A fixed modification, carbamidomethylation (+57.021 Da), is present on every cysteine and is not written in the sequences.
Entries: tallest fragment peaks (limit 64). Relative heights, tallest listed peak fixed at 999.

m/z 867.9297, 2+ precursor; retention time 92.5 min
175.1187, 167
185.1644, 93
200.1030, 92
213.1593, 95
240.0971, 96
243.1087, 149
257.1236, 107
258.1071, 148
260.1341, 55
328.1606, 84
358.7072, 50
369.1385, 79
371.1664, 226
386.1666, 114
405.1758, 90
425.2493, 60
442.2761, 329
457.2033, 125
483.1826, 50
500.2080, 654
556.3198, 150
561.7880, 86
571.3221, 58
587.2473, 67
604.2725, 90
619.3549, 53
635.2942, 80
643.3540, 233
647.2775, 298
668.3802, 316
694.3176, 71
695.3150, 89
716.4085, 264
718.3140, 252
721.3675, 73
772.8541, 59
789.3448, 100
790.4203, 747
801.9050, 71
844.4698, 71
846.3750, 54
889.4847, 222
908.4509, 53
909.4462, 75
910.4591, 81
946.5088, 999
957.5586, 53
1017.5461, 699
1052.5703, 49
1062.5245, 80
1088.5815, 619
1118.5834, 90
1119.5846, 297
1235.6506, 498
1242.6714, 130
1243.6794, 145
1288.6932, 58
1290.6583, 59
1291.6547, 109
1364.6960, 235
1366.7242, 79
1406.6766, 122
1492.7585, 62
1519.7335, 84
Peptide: [Carbamyl]-AQQEFAAGVFSNPAVR
Conf.: almost certain
Mods: carbamylation on the N-terminus | Calculated mass: 1733.8485 Da | Intensity explained: 68% | Bond coverage: 12 of 15 | Protein: Secretory carrier-associated membrane protein 3 (SCAMP3, O14828) | Neutral mass: 1733.845 Da | Stretches of unproven order: A1-Q2, P13-V15
Matched peaks: 175.1187 y1 | 200.1030 int. AAG | 240.0971 int. QE-18 | 243.1087 b2 | 257.1236 int. QQ | 258.1071 int. QE | 371.1664 b3 | 386.1666 int. QQE | 405.1758 int. QEF | 425.2493 y4-17 | 442.2761 y4 | 483.1826 b4-17 | 500.2080 b4 | 556.3198 y5 | 643.3540 y6 | 647.2775 b5 | 718.3140 b6 | 789.3448 b7 | 790.4203 y7 | 801.9050 y15-18^2 | 846.3750 b8 | 889.4847 y8 | 946.5088 y9 | 1017.5461 y10 | 1088.5815 y11 | 1235.6506 y12 | 1364.6960 y13 | 1492.7585 y14

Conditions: The sample analysed here came from Homo sapiens. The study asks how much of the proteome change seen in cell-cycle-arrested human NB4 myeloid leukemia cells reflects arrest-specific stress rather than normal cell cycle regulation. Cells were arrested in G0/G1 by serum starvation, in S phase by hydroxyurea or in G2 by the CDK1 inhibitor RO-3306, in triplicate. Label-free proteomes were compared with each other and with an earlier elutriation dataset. Experimental condition: strain: NB4; material: cells; medium: RPMI-1640; method: label-free nanoLC-MS/MS, Q Exactive, Top10 HCD. The peptides come from proteins digested with trypsin. Peptide fragmentation: HCD.